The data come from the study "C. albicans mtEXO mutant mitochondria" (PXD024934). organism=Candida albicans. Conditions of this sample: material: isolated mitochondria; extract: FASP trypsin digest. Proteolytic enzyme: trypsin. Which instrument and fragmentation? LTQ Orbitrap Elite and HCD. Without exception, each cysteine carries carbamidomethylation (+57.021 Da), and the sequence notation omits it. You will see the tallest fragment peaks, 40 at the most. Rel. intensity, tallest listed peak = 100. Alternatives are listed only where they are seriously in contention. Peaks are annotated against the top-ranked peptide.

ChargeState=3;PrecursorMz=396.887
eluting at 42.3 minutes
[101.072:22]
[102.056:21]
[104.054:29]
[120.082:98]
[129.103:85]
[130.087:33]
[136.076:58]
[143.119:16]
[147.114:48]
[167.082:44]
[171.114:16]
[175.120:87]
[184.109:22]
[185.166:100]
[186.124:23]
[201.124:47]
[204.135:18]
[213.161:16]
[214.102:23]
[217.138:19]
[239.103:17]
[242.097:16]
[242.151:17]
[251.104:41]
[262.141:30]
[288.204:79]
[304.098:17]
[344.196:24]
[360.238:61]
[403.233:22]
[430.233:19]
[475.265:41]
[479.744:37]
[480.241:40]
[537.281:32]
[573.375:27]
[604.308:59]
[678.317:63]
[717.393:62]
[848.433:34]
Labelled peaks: y1 (175.120), y3 (360.238), y4 (475.265), y5 (604.308), y6 (717.393), y7 (848.433), b2 (213.161), y8-H2O²⁺ (479.744), y8-NH3²⁺ (480.241), a2 (185.166), immonium Q (101.072), immonium E (102.056), immonium M (104.054)
Leading candidate: VIQMLEDGKR
How sure: firm
Theoretical neutral mass: 1187.6332 Da
Share of listed intensity explained: 39%
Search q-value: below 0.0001
Protein match: Obg-like ATPase 1 (YBN5, A0A1D8PDE8)
Precursor neutral mass: 1187.639 Da
Stretches of unproven order: V1-I2, G8-K9